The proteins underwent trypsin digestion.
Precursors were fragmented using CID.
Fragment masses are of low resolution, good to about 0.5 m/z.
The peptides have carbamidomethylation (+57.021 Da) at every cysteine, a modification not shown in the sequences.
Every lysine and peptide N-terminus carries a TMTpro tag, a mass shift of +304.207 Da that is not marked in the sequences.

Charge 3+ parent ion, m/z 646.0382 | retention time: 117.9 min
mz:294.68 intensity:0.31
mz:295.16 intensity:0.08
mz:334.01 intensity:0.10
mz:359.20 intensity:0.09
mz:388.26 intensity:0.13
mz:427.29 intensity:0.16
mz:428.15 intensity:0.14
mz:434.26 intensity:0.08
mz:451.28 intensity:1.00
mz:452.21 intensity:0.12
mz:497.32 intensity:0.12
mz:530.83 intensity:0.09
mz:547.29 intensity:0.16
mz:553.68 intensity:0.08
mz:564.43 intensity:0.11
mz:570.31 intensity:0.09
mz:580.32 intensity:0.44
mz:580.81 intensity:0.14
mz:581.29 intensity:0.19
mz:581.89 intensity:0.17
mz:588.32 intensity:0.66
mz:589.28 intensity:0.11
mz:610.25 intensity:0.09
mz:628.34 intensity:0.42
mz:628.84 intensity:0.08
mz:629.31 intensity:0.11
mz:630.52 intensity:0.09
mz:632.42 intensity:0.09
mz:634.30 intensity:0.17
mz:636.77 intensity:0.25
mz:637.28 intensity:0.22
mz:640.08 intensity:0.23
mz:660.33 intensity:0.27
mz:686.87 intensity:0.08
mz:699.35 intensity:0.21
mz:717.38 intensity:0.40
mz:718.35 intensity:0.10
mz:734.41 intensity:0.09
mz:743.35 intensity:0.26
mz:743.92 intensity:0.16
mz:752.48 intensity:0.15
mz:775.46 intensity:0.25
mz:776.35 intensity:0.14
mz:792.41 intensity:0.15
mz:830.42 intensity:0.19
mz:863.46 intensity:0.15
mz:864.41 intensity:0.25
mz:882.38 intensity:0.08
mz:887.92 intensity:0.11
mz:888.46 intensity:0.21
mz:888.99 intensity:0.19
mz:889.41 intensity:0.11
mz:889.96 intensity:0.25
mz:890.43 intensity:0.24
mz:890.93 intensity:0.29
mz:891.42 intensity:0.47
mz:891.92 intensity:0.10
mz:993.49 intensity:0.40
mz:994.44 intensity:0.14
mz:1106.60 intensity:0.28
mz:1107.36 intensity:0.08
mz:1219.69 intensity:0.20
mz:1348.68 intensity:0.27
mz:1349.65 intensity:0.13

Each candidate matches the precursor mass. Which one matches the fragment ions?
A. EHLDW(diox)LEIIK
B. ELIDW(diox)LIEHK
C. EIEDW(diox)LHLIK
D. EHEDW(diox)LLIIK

Candidate B: ELIDW(diox)LIEHK.

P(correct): 90%
Peak labels: 294.68 = y2^2 | 359.20 = y3^2 | 434.26 = b1 | 451.28 = y1 | 452.21 = y1 isotope | 497.32 = b5^2 | 547.29 = b2 | 553.68 = b6^2 | 570.31 = y2-18 | 588.32 = y2 | 589.28 = y2 isotope | 610.25 = b7^2 | 632.42 = a3 | 640.08 = prec-18^3 | 660.33 = b3 | 699.35 = y3-18 | 717.38 = y3 | 718.35 = y3 isotope | 734.41 = b9-18^2 | 775.46 = b4 | 776.35 = b4 isotope | 830.42 = y4 | 993.49 = b5 | 994.44 = b5 isotope | 1106.60 = b6 | 1219.69 = b7 | 1348.68 = b8 | 1349.65 = b8 isotope